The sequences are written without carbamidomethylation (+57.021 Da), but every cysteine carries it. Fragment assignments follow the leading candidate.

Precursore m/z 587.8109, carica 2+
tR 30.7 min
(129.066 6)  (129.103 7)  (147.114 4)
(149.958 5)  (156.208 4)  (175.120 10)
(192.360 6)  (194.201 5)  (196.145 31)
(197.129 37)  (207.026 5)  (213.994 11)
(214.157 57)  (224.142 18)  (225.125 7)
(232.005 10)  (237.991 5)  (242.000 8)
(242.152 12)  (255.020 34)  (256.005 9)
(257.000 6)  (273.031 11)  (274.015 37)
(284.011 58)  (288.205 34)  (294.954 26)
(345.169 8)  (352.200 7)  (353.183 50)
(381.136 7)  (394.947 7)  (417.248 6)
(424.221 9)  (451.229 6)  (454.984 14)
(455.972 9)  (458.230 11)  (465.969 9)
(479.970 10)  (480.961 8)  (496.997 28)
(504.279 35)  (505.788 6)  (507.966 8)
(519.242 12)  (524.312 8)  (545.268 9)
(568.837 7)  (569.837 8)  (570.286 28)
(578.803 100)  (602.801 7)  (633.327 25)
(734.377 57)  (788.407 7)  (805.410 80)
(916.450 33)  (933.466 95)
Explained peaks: 175.120 = y1, 214.157 = a2, 224.142 = b2-H2O, 225.125 = b2-NH3, 242.152 = b2, 288.205 = y2, 352.200 = b3-H2O, 353.183 = b3-NH3, 417.248 = y3, 424.221 = b4-NH3, 458.230 = y8-H2O(2+), 504.279 = y4, 578.803 = prec-H2O(2+), 633.327 = y5, 734.377 = y6, 805.410 = y7, 916.450 = y8-NH3, 933.466 = y8
Likeliest peptide: QIQATESEIR
Match confidence: confident
Modifications: none
Molecular formula: C48H83N15O19
Calculated monoisotopic mass: 1173.5990 Da
Precursor mass error: +7.0 ppm
Taxon: Homo sapiens

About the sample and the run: organism=Homo sapiens. Fragmented by HCD.